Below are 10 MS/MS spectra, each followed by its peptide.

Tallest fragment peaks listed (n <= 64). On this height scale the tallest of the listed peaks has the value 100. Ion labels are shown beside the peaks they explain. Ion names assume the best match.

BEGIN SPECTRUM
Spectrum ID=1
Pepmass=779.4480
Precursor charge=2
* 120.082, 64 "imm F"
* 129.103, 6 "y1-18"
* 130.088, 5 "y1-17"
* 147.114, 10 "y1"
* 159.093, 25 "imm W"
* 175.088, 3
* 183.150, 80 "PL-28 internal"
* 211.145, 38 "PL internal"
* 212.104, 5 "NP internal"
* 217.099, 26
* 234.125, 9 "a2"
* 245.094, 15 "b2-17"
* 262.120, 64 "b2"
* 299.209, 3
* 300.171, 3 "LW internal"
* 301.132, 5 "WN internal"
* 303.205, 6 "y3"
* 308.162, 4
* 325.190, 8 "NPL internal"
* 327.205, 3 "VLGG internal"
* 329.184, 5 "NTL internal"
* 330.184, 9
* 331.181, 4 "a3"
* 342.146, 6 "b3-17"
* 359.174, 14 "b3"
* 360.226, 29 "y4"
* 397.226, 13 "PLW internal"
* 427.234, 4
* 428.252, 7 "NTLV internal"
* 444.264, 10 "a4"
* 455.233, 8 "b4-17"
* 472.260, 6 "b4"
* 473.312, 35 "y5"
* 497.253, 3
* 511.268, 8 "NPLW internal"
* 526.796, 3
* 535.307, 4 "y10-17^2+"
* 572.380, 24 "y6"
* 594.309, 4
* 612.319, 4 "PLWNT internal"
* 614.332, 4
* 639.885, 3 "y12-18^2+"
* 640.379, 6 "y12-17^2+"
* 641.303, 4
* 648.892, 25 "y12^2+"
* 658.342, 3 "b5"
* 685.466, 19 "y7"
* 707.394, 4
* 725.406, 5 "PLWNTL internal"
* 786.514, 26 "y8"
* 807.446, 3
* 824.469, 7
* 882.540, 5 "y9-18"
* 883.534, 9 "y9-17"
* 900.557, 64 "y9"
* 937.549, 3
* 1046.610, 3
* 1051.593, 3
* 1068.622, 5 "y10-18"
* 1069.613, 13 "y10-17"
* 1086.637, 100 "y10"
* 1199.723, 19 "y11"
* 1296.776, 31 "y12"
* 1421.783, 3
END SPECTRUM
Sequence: FNPLWNTLVLGGVK, probability 0.99

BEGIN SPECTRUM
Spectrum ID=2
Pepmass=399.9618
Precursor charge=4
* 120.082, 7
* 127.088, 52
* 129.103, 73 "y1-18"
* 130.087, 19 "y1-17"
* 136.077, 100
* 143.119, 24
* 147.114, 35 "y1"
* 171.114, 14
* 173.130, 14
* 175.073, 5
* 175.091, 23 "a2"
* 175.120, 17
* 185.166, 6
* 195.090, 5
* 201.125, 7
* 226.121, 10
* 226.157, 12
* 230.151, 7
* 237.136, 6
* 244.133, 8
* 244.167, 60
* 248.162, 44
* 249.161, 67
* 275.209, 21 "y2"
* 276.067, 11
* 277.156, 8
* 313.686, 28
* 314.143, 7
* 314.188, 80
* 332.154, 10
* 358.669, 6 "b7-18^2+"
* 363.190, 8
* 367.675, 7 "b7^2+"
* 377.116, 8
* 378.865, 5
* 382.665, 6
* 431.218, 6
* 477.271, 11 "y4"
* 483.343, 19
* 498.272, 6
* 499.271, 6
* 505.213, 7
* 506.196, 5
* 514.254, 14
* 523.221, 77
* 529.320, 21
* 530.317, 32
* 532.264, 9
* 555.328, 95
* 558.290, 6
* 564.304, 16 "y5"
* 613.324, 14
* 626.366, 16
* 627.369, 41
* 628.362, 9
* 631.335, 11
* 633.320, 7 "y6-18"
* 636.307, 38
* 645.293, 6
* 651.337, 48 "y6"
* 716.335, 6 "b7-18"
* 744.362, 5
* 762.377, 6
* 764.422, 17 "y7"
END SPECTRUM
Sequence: AMGHHVTVISSSDKK, probability 0.99

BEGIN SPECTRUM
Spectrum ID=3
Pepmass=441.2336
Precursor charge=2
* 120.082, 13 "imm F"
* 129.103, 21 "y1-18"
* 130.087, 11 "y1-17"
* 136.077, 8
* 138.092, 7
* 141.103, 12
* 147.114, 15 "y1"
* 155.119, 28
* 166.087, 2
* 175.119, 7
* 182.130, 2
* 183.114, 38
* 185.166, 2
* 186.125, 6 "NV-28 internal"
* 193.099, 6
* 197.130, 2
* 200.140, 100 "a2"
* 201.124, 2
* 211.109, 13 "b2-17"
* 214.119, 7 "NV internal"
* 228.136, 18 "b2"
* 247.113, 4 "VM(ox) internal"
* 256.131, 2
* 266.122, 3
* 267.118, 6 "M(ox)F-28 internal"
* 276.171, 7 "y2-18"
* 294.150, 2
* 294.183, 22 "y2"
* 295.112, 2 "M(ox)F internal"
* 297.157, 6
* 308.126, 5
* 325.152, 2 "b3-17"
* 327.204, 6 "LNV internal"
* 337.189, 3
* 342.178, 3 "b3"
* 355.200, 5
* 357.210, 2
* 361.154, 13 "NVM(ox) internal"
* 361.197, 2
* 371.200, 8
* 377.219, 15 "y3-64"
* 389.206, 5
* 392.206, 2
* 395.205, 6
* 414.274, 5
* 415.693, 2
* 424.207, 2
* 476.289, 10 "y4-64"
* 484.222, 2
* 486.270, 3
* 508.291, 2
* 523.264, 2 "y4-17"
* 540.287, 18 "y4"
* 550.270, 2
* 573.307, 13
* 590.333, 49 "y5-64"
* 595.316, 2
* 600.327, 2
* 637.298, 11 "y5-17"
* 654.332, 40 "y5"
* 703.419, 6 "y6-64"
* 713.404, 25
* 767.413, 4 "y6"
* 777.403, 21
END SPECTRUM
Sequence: NLNVM(ox)FK, probability 0.99

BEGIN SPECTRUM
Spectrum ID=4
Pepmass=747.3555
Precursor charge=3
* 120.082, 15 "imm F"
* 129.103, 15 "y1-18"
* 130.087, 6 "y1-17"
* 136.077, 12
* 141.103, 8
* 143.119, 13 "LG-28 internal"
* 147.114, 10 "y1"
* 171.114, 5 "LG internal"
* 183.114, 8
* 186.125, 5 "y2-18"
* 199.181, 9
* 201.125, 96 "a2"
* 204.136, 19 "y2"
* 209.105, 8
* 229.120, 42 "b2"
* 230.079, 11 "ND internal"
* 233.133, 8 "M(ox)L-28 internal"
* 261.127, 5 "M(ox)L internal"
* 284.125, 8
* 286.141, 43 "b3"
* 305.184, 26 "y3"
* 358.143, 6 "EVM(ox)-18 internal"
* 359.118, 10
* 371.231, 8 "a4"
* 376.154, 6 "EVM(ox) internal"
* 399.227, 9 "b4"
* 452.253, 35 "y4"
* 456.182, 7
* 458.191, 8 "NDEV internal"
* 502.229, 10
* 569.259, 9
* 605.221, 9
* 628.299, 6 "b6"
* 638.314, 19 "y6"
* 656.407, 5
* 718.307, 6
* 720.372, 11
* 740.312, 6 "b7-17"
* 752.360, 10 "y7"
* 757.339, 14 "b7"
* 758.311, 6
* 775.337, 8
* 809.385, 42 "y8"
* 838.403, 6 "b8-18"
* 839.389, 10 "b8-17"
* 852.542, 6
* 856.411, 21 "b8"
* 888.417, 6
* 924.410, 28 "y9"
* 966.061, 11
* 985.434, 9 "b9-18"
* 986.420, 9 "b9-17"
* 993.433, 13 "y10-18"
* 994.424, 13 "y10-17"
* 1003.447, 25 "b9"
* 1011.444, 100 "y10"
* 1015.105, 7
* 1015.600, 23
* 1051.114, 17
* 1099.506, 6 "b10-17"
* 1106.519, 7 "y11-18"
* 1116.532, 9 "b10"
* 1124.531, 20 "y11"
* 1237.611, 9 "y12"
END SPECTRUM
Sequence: DLGINDEVM(ox)LLSDGNGEFTGK, probability 0.99

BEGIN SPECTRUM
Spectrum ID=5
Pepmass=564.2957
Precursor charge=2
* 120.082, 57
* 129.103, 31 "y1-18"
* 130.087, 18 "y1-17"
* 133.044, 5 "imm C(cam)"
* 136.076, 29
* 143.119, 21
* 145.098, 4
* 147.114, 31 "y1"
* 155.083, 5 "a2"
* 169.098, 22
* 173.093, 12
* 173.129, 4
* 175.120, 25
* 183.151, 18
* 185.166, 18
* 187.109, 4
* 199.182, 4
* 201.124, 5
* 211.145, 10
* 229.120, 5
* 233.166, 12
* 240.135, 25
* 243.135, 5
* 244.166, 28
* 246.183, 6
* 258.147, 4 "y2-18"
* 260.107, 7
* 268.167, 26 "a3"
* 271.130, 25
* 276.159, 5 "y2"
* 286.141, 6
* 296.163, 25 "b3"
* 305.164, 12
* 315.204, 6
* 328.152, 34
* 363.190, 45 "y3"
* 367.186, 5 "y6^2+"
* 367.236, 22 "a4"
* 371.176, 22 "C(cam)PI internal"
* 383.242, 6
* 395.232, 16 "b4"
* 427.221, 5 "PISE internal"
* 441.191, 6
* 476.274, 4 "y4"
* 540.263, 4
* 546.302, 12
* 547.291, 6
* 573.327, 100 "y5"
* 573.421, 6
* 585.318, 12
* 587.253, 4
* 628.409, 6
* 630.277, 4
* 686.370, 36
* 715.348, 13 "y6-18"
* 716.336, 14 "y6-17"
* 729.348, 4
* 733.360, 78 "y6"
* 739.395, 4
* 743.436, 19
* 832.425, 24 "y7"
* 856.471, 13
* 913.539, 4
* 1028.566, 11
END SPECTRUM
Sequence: (pyro)-QAIVC(cam)PISEK, probability 0.99

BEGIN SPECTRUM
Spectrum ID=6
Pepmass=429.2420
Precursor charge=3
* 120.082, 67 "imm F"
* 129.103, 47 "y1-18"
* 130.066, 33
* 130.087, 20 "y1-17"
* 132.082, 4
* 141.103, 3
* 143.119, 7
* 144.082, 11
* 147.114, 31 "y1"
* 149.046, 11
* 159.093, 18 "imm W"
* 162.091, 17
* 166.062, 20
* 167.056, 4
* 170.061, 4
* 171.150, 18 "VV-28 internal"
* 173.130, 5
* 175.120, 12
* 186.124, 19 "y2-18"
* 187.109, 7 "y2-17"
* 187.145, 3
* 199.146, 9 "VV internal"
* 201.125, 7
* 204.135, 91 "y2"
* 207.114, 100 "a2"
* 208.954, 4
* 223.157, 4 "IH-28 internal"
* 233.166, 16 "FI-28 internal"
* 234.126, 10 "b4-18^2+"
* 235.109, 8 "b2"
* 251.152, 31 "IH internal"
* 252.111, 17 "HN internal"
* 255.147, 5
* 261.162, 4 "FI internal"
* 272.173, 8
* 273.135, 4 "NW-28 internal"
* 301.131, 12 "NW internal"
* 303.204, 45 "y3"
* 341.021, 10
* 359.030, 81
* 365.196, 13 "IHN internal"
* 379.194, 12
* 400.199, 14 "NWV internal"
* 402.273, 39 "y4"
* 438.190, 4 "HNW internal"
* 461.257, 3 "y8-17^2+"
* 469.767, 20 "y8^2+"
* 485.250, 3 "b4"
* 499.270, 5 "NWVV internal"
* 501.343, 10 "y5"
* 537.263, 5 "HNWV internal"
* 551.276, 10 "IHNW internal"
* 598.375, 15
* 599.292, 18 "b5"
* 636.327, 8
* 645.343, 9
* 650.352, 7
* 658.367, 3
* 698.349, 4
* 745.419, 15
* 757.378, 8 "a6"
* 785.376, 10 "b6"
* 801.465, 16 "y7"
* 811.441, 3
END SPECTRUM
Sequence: SFIHNWVVVGK, probability 0.99

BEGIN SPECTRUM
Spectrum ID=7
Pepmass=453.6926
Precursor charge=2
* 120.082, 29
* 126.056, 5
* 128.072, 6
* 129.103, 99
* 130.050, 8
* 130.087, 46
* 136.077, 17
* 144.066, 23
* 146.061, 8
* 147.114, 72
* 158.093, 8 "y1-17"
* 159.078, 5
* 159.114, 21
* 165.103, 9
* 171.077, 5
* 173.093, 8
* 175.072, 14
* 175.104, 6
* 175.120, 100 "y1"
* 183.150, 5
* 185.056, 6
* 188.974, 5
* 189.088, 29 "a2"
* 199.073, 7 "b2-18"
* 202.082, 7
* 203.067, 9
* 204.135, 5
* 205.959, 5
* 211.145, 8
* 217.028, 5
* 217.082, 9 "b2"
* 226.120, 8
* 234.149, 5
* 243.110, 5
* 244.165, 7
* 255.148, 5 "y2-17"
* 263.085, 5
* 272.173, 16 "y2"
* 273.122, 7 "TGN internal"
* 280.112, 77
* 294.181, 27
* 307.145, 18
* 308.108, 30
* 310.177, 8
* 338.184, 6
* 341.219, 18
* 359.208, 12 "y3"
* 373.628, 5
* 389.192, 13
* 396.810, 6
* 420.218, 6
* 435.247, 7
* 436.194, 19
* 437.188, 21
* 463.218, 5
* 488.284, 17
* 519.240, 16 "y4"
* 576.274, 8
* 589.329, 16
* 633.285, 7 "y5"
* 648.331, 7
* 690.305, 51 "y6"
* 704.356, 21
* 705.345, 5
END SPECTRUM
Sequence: DTGNC(cam)SPR, probability 0.99

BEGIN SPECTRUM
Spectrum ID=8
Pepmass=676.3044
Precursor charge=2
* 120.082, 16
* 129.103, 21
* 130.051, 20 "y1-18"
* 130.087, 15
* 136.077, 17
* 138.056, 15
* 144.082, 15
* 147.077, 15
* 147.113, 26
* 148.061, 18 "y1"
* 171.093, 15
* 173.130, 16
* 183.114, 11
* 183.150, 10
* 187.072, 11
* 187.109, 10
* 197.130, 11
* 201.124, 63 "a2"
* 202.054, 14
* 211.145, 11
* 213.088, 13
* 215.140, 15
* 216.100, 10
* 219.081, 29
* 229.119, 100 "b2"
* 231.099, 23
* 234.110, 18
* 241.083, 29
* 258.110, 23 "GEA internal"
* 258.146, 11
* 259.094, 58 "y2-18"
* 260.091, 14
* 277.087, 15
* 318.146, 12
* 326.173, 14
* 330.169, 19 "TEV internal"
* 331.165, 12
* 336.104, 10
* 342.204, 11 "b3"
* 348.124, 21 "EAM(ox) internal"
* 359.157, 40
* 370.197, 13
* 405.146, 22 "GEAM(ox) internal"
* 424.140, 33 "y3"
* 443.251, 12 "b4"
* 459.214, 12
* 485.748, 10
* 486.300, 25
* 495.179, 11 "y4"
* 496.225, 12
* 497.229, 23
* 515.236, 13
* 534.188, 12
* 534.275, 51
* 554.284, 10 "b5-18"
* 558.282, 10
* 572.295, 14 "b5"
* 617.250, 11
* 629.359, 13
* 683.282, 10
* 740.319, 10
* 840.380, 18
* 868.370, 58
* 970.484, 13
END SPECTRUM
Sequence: VEITEVGEAM(ox)EE, probability 0.99

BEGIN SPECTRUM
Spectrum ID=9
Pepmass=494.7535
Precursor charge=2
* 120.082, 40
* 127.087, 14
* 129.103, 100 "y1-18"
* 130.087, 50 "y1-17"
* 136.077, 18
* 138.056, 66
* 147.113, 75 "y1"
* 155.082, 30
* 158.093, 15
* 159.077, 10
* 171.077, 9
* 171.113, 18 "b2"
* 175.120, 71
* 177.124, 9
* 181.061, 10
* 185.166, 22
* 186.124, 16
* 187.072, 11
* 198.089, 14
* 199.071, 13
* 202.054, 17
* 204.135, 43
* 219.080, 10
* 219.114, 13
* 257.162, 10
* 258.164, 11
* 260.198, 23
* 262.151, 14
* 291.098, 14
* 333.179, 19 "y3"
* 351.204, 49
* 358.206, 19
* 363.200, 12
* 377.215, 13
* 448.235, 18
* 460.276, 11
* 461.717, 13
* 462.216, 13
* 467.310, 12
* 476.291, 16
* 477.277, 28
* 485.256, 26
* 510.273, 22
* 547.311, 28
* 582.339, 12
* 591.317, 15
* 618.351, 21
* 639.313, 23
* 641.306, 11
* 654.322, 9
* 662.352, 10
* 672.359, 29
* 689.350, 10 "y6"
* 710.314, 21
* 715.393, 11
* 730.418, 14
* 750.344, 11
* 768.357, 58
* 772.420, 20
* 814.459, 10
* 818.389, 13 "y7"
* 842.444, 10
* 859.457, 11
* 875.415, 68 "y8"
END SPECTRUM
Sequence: IGEEQVADK, probability 0.98

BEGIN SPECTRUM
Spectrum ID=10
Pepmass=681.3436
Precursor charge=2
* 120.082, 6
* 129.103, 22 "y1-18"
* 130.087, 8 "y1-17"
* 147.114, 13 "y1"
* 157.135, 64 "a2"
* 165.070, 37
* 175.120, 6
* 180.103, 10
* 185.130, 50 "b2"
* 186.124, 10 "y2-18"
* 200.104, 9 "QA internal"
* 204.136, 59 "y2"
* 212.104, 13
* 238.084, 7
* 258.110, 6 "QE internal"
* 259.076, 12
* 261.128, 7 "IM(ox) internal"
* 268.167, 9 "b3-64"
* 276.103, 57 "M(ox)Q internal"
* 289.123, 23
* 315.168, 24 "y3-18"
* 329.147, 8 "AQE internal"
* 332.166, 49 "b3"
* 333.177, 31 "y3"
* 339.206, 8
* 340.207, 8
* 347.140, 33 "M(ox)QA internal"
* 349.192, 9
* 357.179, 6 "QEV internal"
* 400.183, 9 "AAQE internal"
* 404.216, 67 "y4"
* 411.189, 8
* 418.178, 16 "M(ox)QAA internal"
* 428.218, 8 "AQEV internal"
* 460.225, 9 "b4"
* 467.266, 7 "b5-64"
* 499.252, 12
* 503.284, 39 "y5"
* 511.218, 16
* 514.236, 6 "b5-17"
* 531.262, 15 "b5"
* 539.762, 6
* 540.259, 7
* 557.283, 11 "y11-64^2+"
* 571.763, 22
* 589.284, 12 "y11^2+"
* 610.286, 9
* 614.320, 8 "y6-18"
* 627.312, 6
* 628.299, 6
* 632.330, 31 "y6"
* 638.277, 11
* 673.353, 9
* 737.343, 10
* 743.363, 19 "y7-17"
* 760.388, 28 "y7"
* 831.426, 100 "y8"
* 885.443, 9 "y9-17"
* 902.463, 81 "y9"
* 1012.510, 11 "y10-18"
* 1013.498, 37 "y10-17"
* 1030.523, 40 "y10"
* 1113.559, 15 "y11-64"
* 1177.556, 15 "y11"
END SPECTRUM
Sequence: AIM(ox)QAAQEVAEGK, probability 0.99

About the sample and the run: The sample was obtained from Arabidopsis thaliana. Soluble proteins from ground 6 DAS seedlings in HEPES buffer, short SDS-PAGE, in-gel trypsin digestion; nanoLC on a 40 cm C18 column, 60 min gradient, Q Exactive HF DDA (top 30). The protease here was trypsin.